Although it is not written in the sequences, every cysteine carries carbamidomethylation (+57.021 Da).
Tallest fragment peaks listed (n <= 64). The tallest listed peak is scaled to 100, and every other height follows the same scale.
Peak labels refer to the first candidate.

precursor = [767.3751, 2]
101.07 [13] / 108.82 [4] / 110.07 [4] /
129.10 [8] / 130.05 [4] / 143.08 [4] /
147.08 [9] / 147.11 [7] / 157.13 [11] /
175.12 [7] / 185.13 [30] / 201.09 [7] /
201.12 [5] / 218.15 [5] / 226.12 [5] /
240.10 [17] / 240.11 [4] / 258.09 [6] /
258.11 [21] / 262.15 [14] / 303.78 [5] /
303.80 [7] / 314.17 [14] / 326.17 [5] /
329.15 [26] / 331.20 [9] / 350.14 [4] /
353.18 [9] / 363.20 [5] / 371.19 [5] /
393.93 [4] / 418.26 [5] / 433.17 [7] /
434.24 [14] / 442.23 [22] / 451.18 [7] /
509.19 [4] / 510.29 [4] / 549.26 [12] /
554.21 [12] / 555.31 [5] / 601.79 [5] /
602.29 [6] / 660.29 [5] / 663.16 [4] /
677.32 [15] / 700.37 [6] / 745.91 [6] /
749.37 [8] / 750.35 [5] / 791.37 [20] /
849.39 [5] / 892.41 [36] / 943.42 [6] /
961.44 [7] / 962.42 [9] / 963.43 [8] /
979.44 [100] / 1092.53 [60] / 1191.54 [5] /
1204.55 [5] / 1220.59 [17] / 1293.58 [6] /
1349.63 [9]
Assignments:
175.12	y1
262.15	y2
363.20	y3
434.24	y4
549.26	y5
677.32	y6
791.37	y7
892.41	y8
979.44	y9
1092.53	y10
1220.59	y11
1349.63	y12
185.13	b2
314.17	b3
442.23	b4
555.31	b5
660.29	y6-NH3
961.44	y9-H2O
962.42	y9-NH3
601.79	y11-H2O²⁺
157.13	a2
201.09	int. AE
201.12	int. LS
240.10	int. EQ-H2O
258.11	int. EQ
329.15	int. AEQ
353.18	int. EQL-H2O
371.19	int. EQL
101.07	imm. Q
602.29	y11-H2O²⁺+i
Likeliest peptide: IAEQLSTNQDATSR
Estimated confidence: very likely, 90%
Formula: C61H104N20O26 | Share of listed intensity explained: 73% | Bonds covered: 12 of 13 | From protein: Acetylserotonin O-methyltransferase (LOC116291505, A0A6P8HFH4) | Order not fixed by the main ion series: I1-A2

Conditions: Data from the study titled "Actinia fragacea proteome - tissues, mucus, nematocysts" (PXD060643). The biological source of the sample is Actinia fragacea. Digestion was done with trypsin. Precursors were fragmented using HCD; instrument: Q Exactive HF.